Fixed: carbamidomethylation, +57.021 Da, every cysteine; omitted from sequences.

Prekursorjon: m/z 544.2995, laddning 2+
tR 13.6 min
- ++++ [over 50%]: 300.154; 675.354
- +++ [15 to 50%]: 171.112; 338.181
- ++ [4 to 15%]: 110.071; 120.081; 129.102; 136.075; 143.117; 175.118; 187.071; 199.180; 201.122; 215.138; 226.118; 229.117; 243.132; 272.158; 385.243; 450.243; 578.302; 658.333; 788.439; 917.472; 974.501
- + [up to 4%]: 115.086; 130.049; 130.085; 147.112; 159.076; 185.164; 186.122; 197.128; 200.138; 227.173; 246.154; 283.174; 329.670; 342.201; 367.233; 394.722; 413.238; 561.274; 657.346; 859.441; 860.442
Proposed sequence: LGELPQGFAR - 0.99
Share of listed intensity explained: 81%
Backbone bonds with an ion: 8 of 9
Stretches of unproven order: G7-F8
Assigned peaks:
* 120.081 = immonium F
* 143.117 = a2
* 159.076 = int. GE-CO
* 171.112 = b2
* 175.118 = y1
* 187.071 = int. GE
* 215.138 = int. EL-CO
* 226.118 = int. PQ
* 243.132 = int. EL
* 246.154 = y2
* 272.158 = a3
* 300.154 = b3
* 329.670 = y6-NH3++
* 338.181 = y6++
* 385.243 = a4
* 394.722 = y7++
* 413.238 = b4
* 450.243 = y4
* 561.274 = y5-NH3
* 578.302 = y5
* 658.333 = y6-NH3
* 675.354 = y6
* 788.439 = y7
* 917.472 = y8
* 974.501 = y9

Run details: Biological source: Homo sapiens. How were the ions fragmented? By HCD.